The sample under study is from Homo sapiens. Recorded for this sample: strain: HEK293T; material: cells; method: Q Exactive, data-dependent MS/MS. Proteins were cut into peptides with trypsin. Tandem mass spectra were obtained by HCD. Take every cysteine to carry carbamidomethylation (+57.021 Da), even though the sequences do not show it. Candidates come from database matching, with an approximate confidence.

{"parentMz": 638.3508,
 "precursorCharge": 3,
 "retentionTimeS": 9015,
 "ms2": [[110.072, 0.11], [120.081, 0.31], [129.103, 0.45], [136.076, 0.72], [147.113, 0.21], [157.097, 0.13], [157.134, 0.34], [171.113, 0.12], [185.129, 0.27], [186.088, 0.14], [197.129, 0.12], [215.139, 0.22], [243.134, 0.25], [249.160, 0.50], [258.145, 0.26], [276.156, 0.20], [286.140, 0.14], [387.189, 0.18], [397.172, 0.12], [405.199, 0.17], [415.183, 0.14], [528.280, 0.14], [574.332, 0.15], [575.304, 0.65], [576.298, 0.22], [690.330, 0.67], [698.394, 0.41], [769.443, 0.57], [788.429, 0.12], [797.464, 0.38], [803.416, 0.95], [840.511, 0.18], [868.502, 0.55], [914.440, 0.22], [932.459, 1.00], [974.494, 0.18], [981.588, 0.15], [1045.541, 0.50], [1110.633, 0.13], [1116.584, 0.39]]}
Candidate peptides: {"KRENLGVALEIDGLEEK": 0.99}
Modified residues: none | Elemental formula: C82H141N23O29 | Theoretical neutral mass: 1912.0266 Da | Mass error: +2.1 ppm | Share of listed intensity explained: 73% | Protein's organism: Homo sapiens | Residues the ladder does not order: K1-G6, G13-L14
Fragment assignments:
129.103 → y1-H2O
147.113 → y1
157.097 → internal-GV
157.134 → internal-AL-CO
171.113 → internal-LG
185.129 → internal-AL
215.139 → internal-LE-CO
243.134 → internal-LE
258.145 → y2-H2O
276.156 → y2
286.140 → internal-IDG
387.189 → y3-H2O
405.199 → y3
415.183 → internal-EIDG
575.304 → y5
690.330 → y6
698.394 → b6
797.464 → b7
803.416 → y7
840.511 → a8
868.502 → b8
914.440 → y8-H2O
932.459 → y8
981.588 → b9
1045.541 → y9
1110.633 → b10
1116.584 → y10